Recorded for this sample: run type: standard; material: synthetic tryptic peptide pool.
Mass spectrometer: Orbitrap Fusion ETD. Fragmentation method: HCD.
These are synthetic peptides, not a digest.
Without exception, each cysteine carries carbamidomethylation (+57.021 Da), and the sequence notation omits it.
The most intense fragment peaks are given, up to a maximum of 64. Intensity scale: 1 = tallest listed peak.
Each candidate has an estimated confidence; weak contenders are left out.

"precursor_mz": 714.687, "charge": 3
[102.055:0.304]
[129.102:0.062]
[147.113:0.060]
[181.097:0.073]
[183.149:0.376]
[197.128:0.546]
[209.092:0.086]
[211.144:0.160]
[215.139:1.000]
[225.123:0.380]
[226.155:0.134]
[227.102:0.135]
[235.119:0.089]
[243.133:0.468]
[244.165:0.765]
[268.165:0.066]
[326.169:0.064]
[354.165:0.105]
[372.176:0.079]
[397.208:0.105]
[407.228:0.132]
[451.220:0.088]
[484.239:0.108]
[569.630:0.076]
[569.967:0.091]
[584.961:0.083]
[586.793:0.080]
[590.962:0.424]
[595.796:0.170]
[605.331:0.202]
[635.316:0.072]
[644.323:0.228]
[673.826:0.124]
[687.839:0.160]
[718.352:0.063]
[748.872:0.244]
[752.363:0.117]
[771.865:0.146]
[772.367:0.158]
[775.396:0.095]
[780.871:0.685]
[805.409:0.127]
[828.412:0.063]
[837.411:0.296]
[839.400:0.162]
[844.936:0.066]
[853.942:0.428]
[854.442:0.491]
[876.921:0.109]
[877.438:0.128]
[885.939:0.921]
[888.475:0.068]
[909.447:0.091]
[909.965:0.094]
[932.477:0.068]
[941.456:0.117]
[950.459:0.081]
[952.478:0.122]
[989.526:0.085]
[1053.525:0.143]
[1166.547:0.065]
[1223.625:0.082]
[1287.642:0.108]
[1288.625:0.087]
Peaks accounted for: y1 at 147.113, y2 at 244.165, y3 at 407.228, y5 at 605.331, y6 at 752.363, y7 at 839.400, y9 at 1053.525, y11 at 1287.642, y11^2 at 644.323, y12^2 at 687.839, y14^2 at 780.871, y15^2 at 837.411, y16^2 at 885.939, y16^3 at 590.962, y17^2 at 950.459, b2 at 243.133, b3 at 372.176, y1-H2O at 129.102, y2-H2O at 226.155, y7-CH4SO at 775.396, y8-CH4SO at 888.475, y9-CH4SO at 989.526, y11-CH4SO at 1223.625, y11-H2O^2 at 635.316, y14-CH4SO^2 at 748.872, y14-H2O^2 at 771.865, y15-CH4SO^2 at 805.409, y15-H2O^2 at 828.412, y16-CH4SO^2 at 853.942, y17-H2O^2 at 941.456, b2-H2O at 225.123, b3-H2O at 354.165, b4-H2O at 451.220, a1 at 102.055, a2 at 215.139, internal PL-CO at 183.149, internal EP-H2O at 209.092, internal PL at 211.144, internal EP at 227.102, internal PH at 235.119, internal PLG at 268.165, internal EPLG at 397.208, internal PLGES at 484.239, y14-H2O^2 13C at 772.367, y16-CH4SO^2 13C at 854.442, y11 13C at 1288.625
First choice: ELEPLGESPHTLSM(ox)PTYPK
How sure: 99%
Not ruled out: -
Monoisotopic mass: 2141.0351 Da
Intensity explained: 83%
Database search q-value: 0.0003
Neutral mass: 2141.039 Da
Order not shown by the fragments: E1-L2, G6-E7, P9-H10, T11-L12, P15-T16